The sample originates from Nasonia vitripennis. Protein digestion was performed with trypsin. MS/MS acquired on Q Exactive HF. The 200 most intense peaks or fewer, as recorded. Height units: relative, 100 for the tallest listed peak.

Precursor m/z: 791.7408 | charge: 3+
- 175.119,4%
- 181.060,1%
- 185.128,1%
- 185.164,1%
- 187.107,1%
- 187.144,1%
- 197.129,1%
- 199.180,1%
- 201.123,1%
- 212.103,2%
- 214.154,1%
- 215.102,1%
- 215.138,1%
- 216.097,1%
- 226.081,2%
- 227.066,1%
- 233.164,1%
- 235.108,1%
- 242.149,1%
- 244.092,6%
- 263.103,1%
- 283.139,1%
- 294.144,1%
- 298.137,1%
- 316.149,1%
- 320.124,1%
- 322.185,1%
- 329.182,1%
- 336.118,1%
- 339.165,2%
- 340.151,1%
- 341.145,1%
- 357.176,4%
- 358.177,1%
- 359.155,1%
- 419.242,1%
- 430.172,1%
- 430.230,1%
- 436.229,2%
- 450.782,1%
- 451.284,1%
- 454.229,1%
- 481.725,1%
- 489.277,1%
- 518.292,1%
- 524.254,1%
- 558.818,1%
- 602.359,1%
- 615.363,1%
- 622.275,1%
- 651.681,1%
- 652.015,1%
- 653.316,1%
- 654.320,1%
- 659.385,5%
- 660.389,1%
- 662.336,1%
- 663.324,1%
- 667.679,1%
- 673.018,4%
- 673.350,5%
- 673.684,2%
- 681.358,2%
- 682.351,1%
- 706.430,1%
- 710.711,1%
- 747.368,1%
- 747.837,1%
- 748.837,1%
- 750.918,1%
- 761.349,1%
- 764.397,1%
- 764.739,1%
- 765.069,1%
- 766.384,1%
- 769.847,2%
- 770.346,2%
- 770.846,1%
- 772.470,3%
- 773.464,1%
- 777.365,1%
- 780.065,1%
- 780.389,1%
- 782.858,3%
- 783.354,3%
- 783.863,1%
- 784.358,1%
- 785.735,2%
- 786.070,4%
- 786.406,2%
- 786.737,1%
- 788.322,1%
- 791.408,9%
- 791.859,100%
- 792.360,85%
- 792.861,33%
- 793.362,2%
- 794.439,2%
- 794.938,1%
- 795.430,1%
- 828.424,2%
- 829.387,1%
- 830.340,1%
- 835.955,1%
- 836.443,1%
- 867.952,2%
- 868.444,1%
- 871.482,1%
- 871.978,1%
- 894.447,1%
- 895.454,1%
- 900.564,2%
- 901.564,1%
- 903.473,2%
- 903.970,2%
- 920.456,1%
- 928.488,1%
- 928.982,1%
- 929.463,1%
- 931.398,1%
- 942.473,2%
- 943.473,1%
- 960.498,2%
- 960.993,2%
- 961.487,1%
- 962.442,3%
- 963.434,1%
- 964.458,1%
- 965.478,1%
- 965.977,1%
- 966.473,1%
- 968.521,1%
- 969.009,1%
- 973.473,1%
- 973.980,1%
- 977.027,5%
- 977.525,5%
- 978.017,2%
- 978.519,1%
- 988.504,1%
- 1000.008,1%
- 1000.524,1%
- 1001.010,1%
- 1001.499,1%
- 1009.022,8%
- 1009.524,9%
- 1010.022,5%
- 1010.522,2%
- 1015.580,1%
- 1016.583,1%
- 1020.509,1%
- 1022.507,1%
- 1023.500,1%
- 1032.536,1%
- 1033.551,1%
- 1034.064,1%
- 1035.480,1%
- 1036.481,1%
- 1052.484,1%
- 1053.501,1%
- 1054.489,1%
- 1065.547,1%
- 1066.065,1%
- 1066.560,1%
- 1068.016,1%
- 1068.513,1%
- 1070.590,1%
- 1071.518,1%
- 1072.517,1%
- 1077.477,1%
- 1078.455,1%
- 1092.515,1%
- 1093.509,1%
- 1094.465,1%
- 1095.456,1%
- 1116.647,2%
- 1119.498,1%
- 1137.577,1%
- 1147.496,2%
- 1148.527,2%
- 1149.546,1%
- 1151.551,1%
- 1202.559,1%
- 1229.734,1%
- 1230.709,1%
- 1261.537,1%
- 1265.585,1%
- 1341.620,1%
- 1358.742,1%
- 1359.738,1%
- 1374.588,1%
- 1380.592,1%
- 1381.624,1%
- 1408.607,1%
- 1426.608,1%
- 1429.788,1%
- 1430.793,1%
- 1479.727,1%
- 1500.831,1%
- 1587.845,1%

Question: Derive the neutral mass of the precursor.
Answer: Using (m/z − 1.00728) × 3, the mass is 2372.201 Da.

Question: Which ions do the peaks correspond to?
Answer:
175.119 y1
187.144 int(LT-CO)
197.129 int(LT-H2O)
201.123 int(SL)
212.103 int(PN)
215.138 int(LT)
216.097 a2
226.081 b2-H2O
227.066 b2-NH3
244.092 b2
283.139 int(PNA)
329.182 a3
339.165 b3-H2O
340.151 b3-NH3
357.176 b3
358.177 b3 M+1
359.155 int(SAAE)
430.172 int(PNAM[Oxidation])
450.782 y8^2
451.284 y8^2 M+1
454.229 b4
489.277 y4
558.818 y10^2
602.359 y5
615.363 y11^2
622.275 b6-NH3
659.385 y6
660.389 y6 M+1
673.018 y19^3
673.350 y19^3 M+1
673.684 y19^3 M+2
710.711 y20^3
750.918 y14^2
772.470 y7
785.735 prec-H2O^3
786.070 prec-NH3^3
786.406 prec-NH3^3 M+1
786.737 prec-NH3^3 M+2
794.439 y15^2
794.938 y15^2 M+1
835.955 y16-CH4SO^2
867.952 y16^2
900.564 y8
901.564 y8 M+1
903.473 y17^2
903.970 y17^2 M+1
960.498 y18^2
960.993 y18^2 M+1
961.487 y18^2 M+2
977.027 y19-CH4SO^2
977.525 y19-CH4SO^2 M+1
1000.008 b19^2
1000.524 y19-NH3^2
1009.022 y19^2
1009.524 y19^2 M+1
1010.022 y19^2 M+2
1010.522 y19^2 M+3
1015.580 y9
1016.583 y9 M+1
1065.547 y20^2
1116.647 y10
1229.734 y11
1341.620 b13-NH3
1358.742 y12
1359.738 y12 M+1
1429.788 y13
1430.793 y13 M+1
1500.831 y14
1587.845 y15

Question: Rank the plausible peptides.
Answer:
* QDLPNAM[Oxidation]SAAELTDKLGLNSLR: 0.99
Probably mixed in: AITGENINTSGDMENFYETLR [z=3] - b2 185.128, y4 518.292, y5 681.358, y6 828.424, y11 1374.588